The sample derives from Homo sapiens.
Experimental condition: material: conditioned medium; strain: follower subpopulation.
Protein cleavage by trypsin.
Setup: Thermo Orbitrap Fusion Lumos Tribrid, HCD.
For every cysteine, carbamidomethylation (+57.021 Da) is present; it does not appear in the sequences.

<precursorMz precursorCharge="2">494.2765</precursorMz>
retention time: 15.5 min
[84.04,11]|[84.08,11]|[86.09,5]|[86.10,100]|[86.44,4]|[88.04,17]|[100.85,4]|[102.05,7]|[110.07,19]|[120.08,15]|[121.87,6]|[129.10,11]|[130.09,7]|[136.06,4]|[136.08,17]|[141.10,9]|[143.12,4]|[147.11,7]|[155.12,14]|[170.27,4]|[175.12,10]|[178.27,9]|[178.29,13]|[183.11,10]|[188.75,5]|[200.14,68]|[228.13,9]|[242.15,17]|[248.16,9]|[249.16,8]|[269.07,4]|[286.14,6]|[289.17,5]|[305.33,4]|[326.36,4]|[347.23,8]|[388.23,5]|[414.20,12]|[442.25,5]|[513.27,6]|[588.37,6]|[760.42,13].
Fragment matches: 84.04 = immonium Q-NH3 | 84.08 = immonium K-NH3 | 86.10 = immonium L/I | 88.04 = immonium D | 129.10 = y(1)-H2O | 130.09 = y(1)-NH3 | 147.11 = y(1) | 200.14 = a(2) | 228.13 = b(2) | 242.15 = LQ internal | 248.16 = y(2) | 286.14 = IGD internal | 347.23 = y(3) | 414.20 = GDLQ internal | 513.27 = b(5) | 588.37 = y(5) | 760.42 = y(7)
Match: NIGDLQVTK
Confidence in the match: 99%
Modified residues: none | Chemical formula: C42H74N12O15 | Calculated monoisotopic mass: 986.5397 Da | Mass error: -1.2 ppm | Share of listed intensity explained: 62% | Cleavages seen: 6 of 8 | Organism: Homo sapiens | Order not shown by the fragments: N1-I2, G3-D4